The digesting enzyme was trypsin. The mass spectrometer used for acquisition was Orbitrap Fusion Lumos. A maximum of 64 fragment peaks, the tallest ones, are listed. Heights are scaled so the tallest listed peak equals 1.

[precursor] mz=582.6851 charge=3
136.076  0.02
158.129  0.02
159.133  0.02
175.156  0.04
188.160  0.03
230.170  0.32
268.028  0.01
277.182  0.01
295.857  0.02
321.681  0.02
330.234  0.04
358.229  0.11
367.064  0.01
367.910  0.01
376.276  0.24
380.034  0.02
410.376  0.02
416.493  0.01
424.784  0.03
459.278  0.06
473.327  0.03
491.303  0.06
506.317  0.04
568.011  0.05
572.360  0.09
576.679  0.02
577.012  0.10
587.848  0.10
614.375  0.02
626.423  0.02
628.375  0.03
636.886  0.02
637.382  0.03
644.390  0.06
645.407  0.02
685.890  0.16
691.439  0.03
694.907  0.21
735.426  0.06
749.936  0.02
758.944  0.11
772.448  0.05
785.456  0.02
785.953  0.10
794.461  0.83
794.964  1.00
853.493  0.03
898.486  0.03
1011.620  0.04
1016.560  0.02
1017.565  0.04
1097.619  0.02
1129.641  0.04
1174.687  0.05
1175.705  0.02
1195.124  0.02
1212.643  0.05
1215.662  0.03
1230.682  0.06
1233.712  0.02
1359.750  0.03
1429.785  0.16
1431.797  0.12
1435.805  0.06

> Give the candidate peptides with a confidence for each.
#1 [TMT6plex]-QTLYYK[TMT6plex]DK[TMT6plex] 99%

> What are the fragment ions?
y1 376.276, y2 491.303, y3++ 424.784, y4 1011.620, y4++ 506.317, y5 1174.687, y5++ 587.848, y6++ 644.390, y7++ 694.907, b1 358.229, b2 459.278, b3 572.360, b4 735.426, b5 898.486, b6++ 628.375, b7++ 685.890, a1 330.234, parent-H2O+++ 576.679, parent-NH3+++ 577.012, Y immonium 136.076, cleaved tag 230.170

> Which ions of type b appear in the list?
b1, b2, b3, b4, b5, b6 and b7.

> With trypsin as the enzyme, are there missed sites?
Missed cleavages: 1; C-terminal to K6.

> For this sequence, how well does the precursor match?
Error in ppm: +0.2 (calculated m/z 582.6850).

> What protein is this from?
Beta-2-glycoprotein 1 (APOH, A0ABI7X0V5), residues 222 to 229.